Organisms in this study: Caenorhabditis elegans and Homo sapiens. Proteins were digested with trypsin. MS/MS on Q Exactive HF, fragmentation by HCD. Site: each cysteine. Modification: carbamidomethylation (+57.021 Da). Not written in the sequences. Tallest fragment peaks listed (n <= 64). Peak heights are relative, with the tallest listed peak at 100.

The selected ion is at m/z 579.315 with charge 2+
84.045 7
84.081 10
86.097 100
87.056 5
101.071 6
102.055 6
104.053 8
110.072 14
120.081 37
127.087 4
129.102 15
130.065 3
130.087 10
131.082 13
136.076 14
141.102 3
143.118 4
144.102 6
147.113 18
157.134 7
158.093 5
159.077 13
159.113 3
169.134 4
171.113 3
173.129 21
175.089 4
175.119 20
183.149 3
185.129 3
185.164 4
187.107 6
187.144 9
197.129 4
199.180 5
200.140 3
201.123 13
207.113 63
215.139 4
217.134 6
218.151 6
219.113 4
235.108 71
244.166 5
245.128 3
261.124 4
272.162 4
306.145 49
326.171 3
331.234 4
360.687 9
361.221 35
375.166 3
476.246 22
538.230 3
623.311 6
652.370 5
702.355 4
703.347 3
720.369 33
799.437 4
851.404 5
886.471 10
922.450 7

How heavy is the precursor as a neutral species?
It comes to 1156.615 Da, via (m/z − 1.00728) × 2.

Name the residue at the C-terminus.
Lysine [K].

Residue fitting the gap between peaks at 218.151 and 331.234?
Subtraction gives 113.083, which matches the residue mass of leucine or isoleucine (L/I) (113.084).

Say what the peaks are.
147.113 y1 +K, 218.151 y2 +A, 331.234 y3 +I, 652.370 y6 +ASY, 799.437 y7 +F, 886.471 y8 +S, 159.077 b2 +SA, 272.162 b3 +I, 129.102 y1-H2O, 130.087 y1-NH3, 200.140 y2-H2O, 201.123 y2-NH3, 131.082 a2, 244.166 a3, 306.145 int SFA, 84.081 Imm-K-NH3, 86.097 Imm-L/I, 120.081 Imm-F, 136.076 Imm-Y

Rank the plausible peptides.
1. SAISFASYIAK (99%)

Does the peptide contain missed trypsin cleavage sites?
No.